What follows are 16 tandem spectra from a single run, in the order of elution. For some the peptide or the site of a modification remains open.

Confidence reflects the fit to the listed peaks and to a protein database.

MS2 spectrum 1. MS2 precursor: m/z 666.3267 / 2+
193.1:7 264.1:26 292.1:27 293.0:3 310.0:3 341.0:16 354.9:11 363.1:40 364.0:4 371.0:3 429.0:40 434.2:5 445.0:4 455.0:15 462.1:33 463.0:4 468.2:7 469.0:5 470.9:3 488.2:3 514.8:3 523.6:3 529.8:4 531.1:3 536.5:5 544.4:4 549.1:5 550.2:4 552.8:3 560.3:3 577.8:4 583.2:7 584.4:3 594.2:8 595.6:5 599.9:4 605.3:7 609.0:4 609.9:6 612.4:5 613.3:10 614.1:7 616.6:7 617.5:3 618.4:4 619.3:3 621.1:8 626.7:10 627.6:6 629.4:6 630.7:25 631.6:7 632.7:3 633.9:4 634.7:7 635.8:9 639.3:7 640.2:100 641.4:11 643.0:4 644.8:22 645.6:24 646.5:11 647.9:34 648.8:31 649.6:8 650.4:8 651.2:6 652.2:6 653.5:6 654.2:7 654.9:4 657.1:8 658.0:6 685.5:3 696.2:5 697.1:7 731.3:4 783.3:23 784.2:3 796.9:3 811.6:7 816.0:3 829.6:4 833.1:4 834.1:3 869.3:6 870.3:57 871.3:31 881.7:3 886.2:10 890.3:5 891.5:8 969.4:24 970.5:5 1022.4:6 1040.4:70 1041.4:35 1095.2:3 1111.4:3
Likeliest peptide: [Carbamidomethyl]-YAAVSSLDGTYK (moderate, 70%)
Peak identities:
264.1 → a2
292.1 → b2
310.0 → y2
363.1 → b3
364.0 → b3 13C
434.2 → a4
462.1 → b4
463.0 → b4 13C
468.2 → y4
549.1 → b5
583.2 → y5
696.2 → y6
731.3 → b7-H2O
783.3 → y7
784.2 → y7 13C
870.3 → y8
871.3 → y8 13C
969.4 → y9
970.5 → y9 13C
1040.4 → y10
1041.4 → y10 13C
1111.4 → y11

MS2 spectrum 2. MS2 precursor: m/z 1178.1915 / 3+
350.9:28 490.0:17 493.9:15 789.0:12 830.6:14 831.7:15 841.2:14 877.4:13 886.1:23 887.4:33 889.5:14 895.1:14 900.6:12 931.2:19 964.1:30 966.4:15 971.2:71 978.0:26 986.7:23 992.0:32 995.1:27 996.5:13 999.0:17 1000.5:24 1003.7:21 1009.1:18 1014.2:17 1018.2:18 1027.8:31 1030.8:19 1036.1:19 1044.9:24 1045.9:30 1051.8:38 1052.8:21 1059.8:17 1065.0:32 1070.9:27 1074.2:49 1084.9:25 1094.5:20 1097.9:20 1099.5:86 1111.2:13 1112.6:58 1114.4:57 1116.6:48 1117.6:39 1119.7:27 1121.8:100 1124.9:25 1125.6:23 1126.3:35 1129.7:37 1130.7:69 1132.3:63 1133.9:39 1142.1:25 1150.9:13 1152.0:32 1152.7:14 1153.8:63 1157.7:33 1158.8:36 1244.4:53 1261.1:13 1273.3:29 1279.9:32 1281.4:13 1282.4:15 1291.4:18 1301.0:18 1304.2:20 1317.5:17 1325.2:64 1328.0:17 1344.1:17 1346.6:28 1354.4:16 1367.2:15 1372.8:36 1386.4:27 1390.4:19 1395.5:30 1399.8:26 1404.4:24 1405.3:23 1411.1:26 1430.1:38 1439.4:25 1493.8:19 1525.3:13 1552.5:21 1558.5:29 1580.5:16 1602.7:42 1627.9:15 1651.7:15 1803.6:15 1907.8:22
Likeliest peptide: YYYIPRN[Deamidated]GEDAEEKEAVVEDDSAGSSPNAAAGR at M+1 (low, 45%)
Peak identities:
490.0 → b3
830.6 → y9
887.4 → y10
966.4 → y20^2+
992.0 → b27^3+
1000.5 → a8
1030.8 → y21^2+
1065.0 → b18^2+
1130.7 → y23^2+
1157.7 → b9
1244.4 → b21^2+
1281.4 → y26^2+
1395.5 → b25^2+
1404.4 → y15
1405.3 → y15 13C
1602.7 → y17

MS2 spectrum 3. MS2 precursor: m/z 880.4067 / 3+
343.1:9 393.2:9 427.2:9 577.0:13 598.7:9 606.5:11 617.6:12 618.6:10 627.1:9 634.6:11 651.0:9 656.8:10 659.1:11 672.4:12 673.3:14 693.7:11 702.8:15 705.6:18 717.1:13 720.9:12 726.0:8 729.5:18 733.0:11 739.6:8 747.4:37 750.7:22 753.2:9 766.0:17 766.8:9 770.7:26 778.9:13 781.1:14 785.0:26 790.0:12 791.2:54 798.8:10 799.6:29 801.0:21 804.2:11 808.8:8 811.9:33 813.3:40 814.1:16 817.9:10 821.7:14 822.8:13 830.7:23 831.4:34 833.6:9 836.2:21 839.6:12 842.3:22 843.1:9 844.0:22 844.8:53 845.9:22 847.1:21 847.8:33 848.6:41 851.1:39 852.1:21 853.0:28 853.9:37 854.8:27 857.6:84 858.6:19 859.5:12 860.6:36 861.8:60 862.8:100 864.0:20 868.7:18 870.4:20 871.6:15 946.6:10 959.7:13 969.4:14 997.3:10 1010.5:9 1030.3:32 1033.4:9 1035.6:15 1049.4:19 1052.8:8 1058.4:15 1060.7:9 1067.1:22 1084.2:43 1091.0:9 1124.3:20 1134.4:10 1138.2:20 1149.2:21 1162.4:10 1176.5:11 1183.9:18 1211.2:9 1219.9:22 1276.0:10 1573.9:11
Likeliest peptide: AEAAEVMIKDGPDDEGNYFERPGK at M+1 (very high, 98%)
Formula: C113H172N30O41S
Residues whose order the peaks leave open: A1-E2, V6-K9, G11-G16, N17-G23
Peak identities:
343.1 → b4
791.2 → y14^2+
831.4 → b23^3+
848.6 → y15^2+
862.8 → b17-H2O^2+
1010.5 → y8
1058.4 → b10
1084.2 → y19^2+
1219.9 → y22^2+

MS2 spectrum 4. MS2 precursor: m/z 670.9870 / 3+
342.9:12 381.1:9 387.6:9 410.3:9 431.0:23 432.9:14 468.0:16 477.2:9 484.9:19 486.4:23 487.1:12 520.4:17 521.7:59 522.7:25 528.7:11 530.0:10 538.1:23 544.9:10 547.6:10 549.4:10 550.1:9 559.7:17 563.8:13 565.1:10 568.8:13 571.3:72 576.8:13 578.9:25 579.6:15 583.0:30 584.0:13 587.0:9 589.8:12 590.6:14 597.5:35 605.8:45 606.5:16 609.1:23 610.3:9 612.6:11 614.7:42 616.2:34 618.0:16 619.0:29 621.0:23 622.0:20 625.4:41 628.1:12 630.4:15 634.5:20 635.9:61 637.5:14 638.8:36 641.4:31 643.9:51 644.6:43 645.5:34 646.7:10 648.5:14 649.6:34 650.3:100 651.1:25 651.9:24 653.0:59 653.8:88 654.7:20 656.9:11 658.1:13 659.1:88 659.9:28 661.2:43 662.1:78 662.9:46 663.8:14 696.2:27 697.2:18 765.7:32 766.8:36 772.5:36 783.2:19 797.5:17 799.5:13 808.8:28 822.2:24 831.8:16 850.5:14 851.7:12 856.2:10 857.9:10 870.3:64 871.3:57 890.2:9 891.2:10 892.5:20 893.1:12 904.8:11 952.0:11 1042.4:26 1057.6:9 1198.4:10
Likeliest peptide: [Carbamidomethyl]-YC[Carbamidomethyl]IDKYAAVSSLDGTYK (high, 90%)
Formula: C89H135N21O30S
Residues whose order the peaks leave open: Y1-C2, I3-D4, K5-A7, L12-D13, G14-K17
Peak identities:
381.1 → b2
486.4 → b7^2+
521.7 → b8^2+
571.3 → b9^2+
609.1 → b4
610.3 → b4 13C
614.7 → b10^2+
696.2 → y6
772.5 → b13^2+
783.2 → y7
870.3 → y8
1042.4 → b8

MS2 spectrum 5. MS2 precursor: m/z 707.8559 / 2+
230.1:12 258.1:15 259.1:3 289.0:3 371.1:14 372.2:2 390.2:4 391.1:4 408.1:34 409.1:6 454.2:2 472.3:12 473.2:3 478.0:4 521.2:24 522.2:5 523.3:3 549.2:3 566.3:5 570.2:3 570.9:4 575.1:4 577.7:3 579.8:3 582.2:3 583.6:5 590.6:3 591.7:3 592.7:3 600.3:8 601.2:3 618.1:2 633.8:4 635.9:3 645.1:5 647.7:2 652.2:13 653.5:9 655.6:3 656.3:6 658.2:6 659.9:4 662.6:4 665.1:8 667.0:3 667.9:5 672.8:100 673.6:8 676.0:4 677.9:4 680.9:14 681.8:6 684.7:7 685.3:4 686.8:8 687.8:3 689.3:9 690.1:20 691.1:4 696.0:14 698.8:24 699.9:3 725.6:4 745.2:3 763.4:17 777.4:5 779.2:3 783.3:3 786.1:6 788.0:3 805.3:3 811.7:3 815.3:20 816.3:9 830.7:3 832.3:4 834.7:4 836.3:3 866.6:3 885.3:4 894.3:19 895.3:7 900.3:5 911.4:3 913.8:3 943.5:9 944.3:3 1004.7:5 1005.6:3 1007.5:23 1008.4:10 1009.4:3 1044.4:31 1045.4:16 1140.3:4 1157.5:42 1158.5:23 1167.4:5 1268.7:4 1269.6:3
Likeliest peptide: [Carbamidomethyl]-SIITQYMIC[Carbamidomethyl]TK (high, 90%)
Formula: C61H103N15O19S2
Residues whose order the peaks leave open: S1-I2
Peak identities:
230.1 → a2 or y2-H2O
258.1 → b2
371.1 → b3
372.2 → b3 13C
390.2 → y3-H2O
391.1 → y3-NH3
408.1 → y3
409.1 → y3 13C
454.2 → b4-H2O
472.3 → b4 or y7^2+
521.2 → y4
522.2 → y4 13C
582.2 → b5-H2O
600.3 → b5
601.2 → b5 13C
652.2 → y5
698.8 → p-H2O^2+
763.4 → b6
815.3 → y6
816.3 → y6 13C
894.3 → b7
895.3 → b7 13C
943.5 → y7
944.3 → y7 13C
1007.5 → b8
1008.4 → b8 13C
1044.4 → y8
1045.4 → y8 13C
1157.5 → y9
1158.5 → y9 13C
1167.4 → b9
1268.7 → b10
1269.6 → b10 13C

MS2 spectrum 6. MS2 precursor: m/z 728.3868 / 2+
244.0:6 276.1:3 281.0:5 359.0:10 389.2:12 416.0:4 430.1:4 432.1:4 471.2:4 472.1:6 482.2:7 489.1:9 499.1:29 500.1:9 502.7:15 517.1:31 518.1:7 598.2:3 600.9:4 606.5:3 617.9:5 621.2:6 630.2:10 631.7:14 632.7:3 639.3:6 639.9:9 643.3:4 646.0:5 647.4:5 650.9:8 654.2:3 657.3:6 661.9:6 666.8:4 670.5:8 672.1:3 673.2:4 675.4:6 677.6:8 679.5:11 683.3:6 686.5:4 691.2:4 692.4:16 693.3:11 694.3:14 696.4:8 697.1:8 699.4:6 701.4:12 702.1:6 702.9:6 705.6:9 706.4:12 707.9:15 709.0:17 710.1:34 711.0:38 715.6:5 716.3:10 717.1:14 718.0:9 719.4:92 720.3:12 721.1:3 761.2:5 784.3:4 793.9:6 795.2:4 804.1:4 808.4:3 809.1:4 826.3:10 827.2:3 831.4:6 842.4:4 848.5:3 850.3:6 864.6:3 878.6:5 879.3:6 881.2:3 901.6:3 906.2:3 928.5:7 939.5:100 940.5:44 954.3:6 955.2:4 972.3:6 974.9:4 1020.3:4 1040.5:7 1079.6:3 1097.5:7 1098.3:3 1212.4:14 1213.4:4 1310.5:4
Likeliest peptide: [Carbamidomethyl]-ADDGTPLVQLLEK (moderate, 70%)
Peak identities:
244.0 → b2
276.1 → y2
359.0 → b3
389.2 → y3
416.0 → b4
489.1 → a5
499.1 → b5-H2O
500.1 → b5-H2O 13C
517.1 → b5
518.1 → b5 13C
630.2 → y5
719.4 → p-H2O^2+
826.3 → b8
827.2 → b8 13C
842.4 → y7
939.5 → y8
940.5 → y8 13C
954.3 → b9
955.2 → b9 13C
1040.5 → y9
1079.6 → y10-H2O
1212.4 → y11
1213.4 → y11 13C

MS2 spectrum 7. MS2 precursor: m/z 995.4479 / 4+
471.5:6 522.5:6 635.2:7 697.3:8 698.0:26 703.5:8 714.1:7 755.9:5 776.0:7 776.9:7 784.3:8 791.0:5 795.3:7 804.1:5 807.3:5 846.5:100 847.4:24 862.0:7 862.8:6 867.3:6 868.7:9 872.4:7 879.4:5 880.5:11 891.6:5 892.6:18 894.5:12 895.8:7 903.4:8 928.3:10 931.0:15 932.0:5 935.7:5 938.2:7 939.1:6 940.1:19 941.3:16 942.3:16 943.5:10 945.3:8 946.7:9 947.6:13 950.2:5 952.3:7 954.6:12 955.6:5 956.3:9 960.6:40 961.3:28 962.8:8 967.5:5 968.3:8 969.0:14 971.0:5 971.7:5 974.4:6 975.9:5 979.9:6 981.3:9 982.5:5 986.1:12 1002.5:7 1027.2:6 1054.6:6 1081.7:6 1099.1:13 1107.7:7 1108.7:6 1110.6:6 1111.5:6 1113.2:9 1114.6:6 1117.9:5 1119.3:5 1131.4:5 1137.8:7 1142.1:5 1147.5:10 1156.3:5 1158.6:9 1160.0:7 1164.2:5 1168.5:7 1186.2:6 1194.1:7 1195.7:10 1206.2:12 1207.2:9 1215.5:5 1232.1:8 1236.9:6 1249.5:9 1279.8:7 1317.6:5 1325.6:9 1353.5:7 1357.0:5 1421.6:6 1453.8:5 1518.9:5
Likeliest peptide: unknown

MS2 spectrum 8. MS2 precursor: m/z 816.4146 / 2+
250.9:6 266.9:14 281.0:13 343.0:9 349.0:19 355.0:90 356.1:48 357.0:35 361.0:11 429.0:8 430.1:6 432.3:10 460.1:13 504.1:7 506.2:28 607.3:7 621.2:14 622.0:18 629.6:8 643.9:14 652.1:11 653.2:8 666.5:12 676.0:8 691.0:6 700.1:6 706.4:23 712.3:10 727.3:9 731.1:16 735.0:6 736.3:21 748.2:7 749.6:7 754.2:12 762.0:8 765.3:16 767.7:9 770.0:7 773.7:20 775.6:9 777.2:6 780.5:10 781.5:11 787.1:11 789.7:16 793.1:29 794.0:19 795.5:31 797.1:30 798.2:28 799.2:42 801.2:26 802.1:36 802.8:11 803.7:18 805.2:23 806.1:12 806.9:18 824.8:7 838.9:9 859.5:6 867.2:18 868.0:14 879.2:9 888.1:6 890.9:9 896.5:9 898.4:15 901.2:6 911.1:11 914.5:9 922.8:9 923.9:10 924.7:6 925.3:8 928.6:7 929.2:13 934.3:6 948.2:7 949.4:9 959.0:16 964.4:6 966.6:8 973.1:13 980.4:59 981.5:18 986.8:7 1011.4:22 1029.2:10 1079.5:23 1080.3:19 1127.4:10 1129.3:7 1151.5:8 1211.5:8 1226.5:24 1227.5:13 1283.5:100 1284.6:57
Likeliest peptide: [Carbamidomethyl]-YKGFVLMDDFLAR (moderate, 70%)
Peak identities:
349.0 → b2
506.2 → y4
621.2 → y5
706.4 → y12^2+
736.3 → y6
765.3 → b6
867.2 → y7
896.5 → b7
980.4 → y8
981.5 → y8 13C
1011.4 → b8
1079.5 → y9
1080.3 → y9 13C
1226.5 → y10
1227.5 → y10 13C
1283.5 → y11
1284.6 → y11 13C

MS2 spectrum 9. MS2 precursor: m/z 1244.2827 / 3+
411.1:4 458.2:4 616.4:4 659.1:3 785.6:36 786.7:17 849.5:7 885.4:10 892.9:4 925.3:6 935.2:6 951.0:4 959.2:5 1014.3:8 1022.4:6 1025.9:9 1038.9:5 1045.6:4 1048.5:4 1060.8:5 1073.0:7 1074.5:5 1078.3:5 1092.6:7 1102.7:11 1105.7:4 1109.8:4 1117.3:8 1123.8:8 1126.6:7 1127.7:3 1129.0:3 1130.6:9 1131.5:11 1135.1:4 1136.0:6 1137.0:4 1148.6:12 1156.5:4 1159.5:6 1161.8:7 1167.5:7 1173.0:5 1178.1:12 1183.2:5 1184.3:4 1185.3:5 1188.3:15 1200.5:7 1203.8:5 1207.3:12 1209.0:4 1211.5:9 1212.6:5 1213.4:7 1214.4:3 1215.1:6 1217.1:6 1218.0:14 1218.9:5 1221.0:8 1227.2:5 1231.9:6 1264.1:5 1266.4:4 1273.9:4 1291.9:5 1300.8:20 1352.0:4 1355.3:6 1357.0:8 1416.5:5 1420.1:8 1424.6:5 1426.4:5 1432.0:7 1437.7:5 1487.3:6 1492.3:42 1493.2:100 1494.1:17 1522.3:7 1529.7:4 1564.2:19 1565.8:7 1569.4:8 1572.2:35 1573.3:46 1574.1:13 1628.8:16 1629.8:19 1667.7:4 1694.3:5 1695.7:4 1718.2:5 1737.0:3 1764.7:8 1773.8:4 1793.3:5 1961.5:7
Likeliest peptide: AISAMLC[Carbamidomethyl]PSSLGQTAVDC[Carbamidomethyl]VAKPPAPGEPSYDLWLK at M+1 (high, 90%)
Formula: C165H261N41O51S3
Residues whose order the peaks leave open: A1-A4, P8-L11, Q13-D17, C18-V19, A20-K21, G26-K35
Peak identities:
785.6 → y14^2+
885.4 → y16^2+
1014.3 → y18^2+
1123.8 → y31-H2O^3+
1131.5 → b11
1178.1 → b23^2+
1188.3 → b12
1207.3 → y10
1213.4 → b24^2+
1492.3 → y28^2+
1569.4 → y14 or b16-H2O
1572.2 → y29^2+
1628.8 → y30^2+
1694.3 → y31^2+
1764.7 → y33-NH3^2+ or y33-H2O^2+

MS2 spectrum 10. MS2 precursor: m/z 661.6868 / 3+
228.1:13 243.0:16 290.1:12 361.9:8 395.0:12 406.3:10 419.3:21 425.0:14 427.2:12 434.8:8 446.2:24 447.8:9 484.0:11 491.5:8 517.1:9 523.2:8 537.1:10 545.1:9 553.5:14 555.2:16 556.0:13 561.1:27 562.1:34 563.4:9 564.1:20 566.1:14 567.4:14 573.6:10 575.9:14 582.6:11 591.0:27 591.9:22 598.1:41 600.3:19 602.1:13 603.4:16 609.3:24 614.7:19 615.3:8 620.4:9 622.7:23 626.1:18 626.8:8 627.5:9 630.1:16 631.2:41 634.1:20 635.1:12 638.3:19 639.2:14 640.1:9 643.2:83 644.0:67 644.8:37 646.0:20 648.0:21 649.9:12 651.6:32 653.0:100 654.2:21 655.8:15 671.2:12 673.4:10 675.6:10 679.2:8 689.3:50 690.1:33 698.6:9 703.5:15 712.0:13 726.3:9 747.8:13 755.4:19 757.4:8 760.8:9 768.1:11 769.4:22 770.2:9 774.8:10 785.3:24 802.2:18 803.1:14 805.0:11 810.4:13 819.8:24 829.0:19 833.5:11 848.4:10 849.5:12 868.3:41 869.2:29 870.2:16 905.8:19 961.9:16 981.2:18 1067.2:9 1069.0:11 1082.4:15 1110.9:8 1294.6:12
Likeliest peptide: GGIVDQNALIEALQN[Deamidated]GTIR (very high, 98%)
Formula: C84H143N25O30
Residues whose order the peaks leave open: G1-I3, D5-A8, E11-A12, G16-T17, I18-R19
Peak identities:
228.1 → b3
434.8 → b9^2+
446.2 → y4
491.5 → b10^2+
561.1 → y5
614.7 → y11^2+
648.0 → b13^2+
655.8 → p-H2O^3+
689.3 → y6
712.0 → b14^2+
755.4 → b8
769.4 → b15^2+
802.2 → y7
829.0 → y15^2+
848.4 → b17^2+
868.3 → b9
869.2 → b9 13C
1294.6 → b13

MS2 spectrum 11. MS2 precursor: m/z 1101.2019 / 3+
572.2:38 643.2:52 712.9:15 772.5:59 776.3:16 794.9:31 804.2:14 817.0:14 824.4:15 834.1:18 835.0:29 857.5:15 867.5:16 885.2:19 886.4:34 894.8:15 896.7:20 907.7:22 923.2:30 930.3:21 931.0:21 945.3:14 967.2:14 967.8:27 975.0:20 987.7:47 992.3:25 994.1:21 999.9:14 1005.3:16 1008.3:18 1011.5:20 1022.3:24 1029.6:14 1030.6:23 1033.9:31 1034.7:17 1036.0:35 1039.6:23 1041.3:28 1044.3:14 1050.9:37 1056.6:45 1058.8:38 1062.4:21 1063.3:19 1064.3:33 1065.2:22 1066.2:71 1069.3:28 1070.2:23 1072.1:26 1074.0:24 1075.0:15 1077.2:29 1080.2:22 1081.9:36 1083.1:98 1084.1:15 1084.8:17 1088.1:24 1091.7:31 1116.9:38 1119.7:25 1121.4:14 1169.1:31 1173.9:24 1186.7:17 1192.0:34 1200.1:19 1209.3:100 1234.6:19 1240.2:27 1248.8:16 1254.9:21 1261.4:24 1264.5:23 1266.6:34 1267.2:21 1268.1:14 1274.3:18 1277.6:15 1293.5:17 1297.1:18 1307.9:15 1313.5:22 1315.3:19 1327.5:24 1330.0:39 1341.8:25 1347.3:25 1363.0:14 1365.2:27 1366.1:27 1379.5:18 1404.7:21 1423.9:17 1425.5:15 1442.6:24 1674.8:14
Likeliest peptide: TDMTLGAGFYNADEAAETPLYLALEAPQSLK at M+1 (low, 60%); TDMTLGAGFYN[Deamidated]ADEAAETPLYLALEAPQSLK (very low, 15%)
Peak identities under the best match:
572.2 → y5
643.2 → y6
772.5 → y7 or y14^2+
1116.9 → b21^2+
1277.6 → y23^2+
1330.0 → b25^2+
1341.8 → y25^2+
1365.2 → b26^2+
1442.6 → y13

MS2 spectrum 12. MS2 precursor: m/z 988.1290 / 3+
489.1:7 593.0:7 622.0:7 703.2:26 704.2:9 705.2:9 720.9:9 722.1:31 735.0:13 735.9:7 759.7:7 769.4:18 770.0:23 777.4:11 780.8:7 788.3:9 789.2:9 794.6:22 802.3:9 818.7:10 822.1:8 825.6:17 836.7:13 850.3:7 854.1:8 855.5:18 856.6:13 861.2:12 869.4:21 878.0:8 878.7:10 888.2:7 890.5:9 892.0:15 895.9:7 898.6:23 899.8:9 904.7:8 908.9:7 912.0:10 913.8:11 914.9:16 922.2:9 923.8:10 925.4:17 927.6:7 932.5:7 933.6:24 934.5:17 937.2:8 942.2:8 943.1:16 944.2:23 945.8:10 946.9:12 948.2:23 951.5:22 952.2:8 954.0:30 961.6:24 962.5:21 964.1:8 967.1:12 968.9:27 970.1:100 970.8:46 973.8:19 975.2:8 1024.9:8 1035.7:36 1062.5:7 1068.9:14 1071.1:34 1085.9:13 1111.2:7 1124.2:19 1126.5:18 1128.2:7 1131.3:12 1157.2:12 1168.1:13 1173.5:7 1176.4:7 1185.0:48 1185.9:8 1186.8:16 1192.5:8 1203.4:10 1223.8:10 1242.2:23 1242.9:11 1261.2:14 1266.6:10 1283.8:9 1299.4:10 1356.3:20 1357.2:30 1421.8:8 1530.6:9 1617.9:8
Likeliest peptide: SYNDLDLAYFIELLDTEINEHDYR at M+1 (moderate, 65%)
Peak identities:
759.7 → y12^2+
904.7 → y22^3+
944.2 → b16^2+
954.0 → y15^2+
1035.7 → y16^2+
1071.1 → y17^2+
1185.0 → y19^2+
1186.8 → b20^2+
1299.4 → y21^2+
1356.3 → y22^2+

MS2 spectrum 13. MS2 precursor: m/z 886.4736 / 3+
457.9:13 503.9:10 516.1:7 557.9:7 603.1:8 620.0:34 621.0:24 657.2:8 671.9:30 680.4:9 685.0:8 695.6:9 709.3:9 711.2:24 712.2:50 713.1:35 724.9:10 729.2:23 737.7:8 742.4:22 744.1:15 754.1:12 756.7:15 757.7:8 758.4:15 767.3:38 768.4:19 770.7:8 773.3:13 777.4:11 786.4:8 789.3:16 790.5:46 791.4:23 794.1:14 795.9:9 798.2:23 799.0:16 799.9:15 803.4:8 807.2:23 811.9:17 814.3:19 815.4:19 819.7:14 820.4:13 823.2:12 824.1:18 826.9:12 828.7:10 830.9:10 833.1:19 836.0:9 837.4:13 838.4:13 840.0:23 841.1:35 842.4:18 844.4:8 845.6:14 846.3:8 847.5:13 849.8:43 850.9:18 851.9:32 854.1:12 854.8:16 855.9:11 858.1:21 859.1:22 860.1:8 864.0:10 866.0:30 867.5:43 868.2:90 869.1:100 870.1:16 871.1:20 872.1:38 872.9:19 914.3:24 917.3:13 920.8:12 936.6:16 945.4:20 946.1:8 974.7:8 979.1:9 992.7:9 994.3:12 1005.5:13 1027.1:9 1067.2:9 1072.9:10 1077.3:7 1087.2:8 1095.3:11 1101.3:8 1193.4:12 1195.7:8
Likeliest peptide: IVTDDRPVFMGLIGDLFPALDVPR at M+1 (high, 95%)
Formula: C122H194N30O34S
Residues whose order the peaks leave open: I1-R6, P7-L16, A19-V22, P23-R24
Peak identities:
767.3 → y7
768.4 → y7 13C
815.4 → b15^2+ or y22^3+
872.1 → b16^2+
979.1 → y18^2+
994.3 → b18^2+
1077.3 → b20-H2O^2+
1193.4 → b22^2+

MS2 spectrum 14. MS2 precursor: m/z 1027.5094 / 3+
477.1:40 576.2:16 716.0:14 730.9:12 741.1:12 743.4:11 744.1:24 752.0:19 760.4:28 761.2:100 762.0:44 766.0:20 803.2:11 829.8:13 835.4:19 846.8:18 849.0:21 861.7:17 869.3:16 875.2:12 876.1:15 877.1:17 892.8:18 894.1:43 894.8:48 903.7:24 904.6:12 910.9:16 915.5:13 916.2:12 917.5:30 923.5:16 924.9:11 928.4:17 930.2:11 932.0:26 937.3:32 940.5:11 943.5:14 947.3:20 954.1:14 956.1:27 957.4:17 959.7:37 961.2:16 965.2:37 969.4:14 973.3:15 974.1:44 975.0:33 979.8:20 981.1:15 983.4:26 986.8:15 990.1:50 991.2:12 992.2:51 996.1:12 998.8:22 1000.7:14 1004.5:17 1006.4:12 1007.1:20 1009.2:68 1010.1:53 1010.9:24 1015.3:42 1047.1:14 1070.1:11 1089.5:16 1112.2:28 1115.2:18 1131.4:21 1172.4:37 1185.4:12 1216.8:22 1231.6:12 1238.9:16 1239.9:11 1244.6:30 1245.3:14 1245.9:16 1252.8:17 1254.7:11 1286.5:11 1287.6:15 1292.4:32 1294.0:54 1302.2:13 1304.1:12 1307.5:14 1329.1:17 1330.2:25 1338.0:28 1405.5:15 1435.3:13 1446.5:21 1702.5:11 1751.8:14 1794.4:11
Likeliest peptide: NYNTDLIESLELQNM[Oxidation]LQAAVQVVAC[Carbamidomethyl]AR at M+1 (low, 55%)
Peak identities:
477.1 → y4
576.2 → y5
803.2 → y7
894.8 → y16^2+
973.3 → y9
1015.3 → y18^2+
1089.5 → b19^2+
1172.4 → y11
1252.8 → b22^2+
1292.4 → b11
1294.0 → y23^2+
1302.2 → b23^2+
1405.5 → b12

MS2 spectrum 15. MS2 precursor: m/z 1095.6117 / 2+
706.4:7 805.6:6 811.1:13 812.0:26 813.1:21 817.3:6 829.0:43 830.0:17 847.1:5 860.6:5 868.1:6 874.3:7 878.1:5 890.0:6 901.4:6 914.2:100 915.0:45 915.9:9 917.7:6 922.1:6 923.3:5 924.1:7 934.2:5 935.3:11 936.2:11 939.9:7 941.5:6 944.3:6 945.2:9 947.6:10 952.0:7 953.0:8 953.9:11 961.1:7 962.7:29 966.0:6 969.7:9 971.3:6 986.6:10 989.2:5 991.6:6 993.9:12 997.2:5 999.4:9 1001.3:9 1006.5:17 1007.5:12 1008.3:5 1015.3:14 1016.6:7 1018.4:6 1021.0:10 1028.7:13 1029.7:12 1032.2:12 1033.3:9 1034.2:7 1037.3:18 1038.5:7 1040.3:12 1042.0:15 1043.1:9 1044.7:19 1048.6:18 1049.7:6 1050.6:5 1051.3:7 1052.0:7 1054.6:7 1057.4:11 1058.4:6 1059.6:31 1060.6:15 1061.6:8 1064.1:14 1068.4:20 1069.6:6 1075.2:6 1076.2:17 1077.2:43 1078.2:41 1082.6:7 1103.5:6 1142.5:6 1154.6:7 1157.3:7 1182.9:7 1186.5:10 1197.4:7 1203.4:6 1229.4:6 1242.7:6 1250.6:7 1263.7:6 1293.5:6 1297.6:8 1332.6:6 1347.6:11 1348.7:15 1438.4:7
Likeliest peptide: no peptide assigned

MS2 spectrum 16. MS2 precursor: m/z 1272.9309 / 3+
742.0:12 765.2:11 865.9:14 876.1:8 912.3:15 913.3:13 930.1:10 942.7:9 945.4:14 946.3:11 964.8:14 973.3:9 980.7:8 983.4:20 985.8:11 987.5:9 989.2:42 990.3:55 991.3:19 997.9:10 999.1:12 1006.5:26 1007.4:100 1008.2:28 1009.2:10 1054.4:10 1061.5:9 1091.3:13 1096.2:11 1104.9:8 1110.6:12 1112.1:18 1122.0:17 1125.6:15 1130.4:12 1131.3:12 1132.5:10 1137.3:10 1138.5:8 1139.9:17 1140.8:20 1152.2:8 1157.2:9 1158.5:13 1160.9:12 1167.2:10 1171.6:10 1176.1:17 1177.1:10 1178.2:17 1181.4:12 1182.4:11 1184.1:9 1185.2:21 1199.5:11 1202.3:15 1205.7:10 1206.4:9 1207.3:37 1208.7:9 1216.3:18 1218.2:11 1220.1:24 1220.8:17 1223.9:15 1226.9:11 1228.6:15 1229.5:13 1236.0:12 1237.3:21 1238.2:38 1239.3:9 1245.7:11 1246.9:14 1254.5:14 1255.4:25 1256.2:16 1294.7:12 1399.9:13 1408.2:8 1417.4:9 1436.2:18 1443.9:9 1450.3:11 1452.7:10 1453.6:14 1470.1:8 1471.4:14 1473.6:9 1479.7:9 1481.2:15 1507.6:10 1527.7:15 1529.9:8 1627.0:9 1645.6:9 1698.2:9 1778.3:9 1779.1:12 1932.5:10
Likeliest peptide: IEDGNNFGVSIQEDTLAEVQSVESEAAAFFDQISR at M+1 (low, 60%); IEDGNNFGVSIQEDTLAEVQ[Deamidated]SVESEAAAFFDQISR (very low, 10%); IEDGNN[Deamidated]FGVSIQEDTLAEVQSVESEAAAFFDQISR (very low, 5%); IEDGNNFGVSIQ[Deamidated]EDTLAEVQSVESEAAAFFDQISR (very low, 5%)
Peak identities under the best match:
765.2 → y6
912.3 → y7
942.7 → y17^2+
983.4 → y8
1007.4 → y18^2+
1054.4 → y9
1125.6 → y10
1207.3 → y22^2+
1238.2 → b23^2+
1254.5 → y11
1417.4 → b27^2+
1452.7 → b28^2+ or y13-H2O

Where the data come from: The sample derives from Pieris rapae rapae. The study characterizes the sperm proteome of the Cabbage White butterfly, comparing fertilizing eupyrene sperm with anucleate apyrene sperm. Sperm morphs were separated by panning from wild-caught adult males, pooled three males per biological replicate (six per morph), and analyzed label-free with technical replicates. Sperm from ejaculatory duct separated by panning in PBS with protease inhibitor, pelleted; tryptic peptides on 50 cm PepMap C18, 240 min gradient, Orbitrap Fusion Lumos DDA positive mode, CID MS2; label-free quantification in Proteome Discoverer 2.4. Recorded for this sample: health: wild-caught adult male. The enzyme used for digestion was trypsin. Which instrument and fragmentation? Orbitrap Fusion Lumos and CID. Expect fragment mass errors of up to 0.5 m/z.